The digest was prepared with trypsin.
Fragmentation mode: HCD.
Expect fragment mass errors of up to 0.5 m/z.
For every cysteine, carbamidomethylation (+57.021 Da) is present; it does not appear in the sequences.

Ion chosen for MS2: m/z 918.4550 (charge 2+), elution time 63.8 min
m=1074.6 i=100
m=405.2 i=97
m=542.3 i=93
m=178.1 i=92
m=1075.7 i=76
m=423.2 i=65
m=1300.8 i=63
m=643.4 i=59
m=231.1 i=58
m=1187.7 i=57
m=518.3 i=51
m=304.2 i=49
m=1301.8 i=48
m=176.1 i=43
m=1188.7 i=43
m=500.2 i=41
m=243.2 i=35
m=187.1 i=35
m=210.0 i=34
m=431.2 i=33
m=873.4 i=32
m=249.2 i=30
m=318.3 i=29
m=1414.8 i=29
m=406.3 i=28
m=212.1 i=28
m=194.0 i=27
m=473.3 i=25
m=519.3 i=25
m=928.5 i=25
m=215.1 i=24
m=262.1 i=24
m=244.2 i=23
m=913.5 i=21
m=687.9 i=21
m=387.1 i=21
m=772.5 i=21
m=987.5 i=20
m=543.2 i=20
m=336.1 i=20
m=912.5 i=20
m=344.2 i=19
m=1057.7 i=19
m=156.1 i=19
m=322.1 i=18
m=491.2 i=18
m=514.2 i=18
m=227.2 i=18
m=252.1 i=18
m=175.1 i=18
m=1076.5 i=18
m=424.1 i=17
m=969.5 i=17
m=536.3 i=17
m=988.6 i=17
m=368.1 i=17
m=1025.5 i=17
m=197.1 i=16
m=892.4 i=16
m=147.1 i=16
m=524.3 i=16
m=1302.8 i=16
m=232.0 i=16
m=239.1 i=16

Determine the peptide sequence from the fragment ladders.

A precursor at m/z 918.4550 with charge 2+ means a neutral mass of 1834.895 Da.

From the C-terminus, the y series, with water plus one proton (19.018) as its origin:
y 542.3: +523.3 = a gap of unknown composition
y 643.4: +101.1 = T
y 772.5: +129.1 = E
y 873.4: +100.9 = T
y 987.5: +114.1 = N
y 1074.6: +87.1 = S
y 1187.7: +113.1 = L/I
y 1300.8: +113.1 = L/I
Taking the last y ion from MH+ leaves 535.1 = a gap of unknown composition

b series, read from the N-terminus, starting from a proton (1.007):
b2 175.1: +174.1 = maybe S + S
b3 322.1: +147.0 = F
b4 423.2: +101.1 = T
b5 536.3: +113.1 = L/I

These steps get as far as [174.1 Da]FTLLLSNTET[523.3 Da], leaving the gaps open. Read L as L or I.

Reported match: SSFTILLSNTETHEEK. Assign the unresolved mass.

174.1 Da is SS, whose residues add up to 174.064.
523.3 Da is HEEK, whose residues add up to 523.239.
Whole peptide: calculated 1834.895 Da, measured 1834.895.

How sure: 0.99
Interpreted peaks:
  147.1 y1 or a2
  175.1 b2
  304.2 b3-H2O
  322.1 b3
  405.2 y3 or b4-H2O
  423.2 b4
  424.1 b4 13C
  518.3 b5-H2O
  524.3 y4-H2O
  536.3 b5
  542.3 y4
  543.2 y4 13C
  643.4 y5
  772.5 y6
  873.4 y7
  969.5 y8-H2O
  987.5 y8
  1074.6 y9
  1075.7 y9 13C
  1187.7 y10
  1188.7 y10 13C
  1300.8 y11
  1301.8 y11 13C
  1414.8 b13-NH3